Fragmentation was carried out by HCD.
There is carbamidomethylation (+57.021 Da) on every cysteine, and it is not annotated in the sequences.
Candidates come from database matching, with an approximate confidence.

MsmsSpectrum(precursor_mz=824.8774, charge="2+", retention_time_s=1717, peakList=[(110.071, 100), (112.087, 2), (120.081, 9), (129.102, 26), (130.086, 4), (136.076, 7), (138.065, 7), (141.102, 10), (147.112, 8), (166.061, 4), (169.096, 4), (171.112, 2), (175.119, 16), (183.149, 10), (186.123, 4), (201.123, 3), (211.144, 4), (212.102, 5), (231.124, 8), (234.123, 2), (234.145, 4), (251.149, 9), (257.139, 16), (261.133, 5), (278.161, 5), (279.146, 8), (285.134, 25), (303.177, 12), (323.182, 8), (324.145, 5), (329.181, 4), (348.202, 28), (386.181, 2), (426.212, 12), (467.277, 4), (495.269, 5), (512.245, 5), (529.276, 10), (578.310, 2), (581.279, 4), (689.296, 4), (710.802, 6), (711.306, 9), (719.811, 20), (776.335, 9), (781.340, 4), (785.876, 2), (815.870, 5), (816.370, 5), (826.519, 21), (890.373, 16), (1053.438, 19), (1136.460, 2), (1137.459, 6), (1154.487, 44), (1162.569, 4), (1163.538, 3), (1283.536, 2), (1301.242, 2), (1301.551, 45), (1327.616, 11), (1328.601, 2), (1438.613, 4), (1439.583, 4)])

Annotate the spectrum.
175.119 → y1 +R
303.177 → y3 +GA
529.276 → y5 +PE
689.296 → y6 +C
776.335 → y7 +S
890.373 → y8 +N
1053.438 → y9 +Y
1154.487 → y10 +T
1301.551 → y11 +F
1438.613 → y12 +H
719.811 → y12 2+
211.144 → b2 +PL
348.202 → b3 +H
495.269 → b4 +F
512.245 → y5-NH3
1137.459 → y10-NH3
1283.536 → y11-H2O
710.802 → y12-H2O 2+
578.310 → b5-H2O
183.149 → a2
467.277 → a4
815.870 → precursor-H2O 2+
816.370 → precursor-NH3 2+
251.149 → internal-LH
257.139 → internal-HF-CO
285.134 → internal-HF
386.181 → internal-HFT
110.071 → imm H
112.087 → imm R-NH3
120.081 → imm F
136.076 → imm Y
711.306 → y12-H2O 2+ isotope

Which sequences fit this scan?
PLHFTYNSCPEGAR [99%]

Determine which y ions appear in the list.
y1, y3, y5, y6, y7, y8, y9, y10, y11 and y12.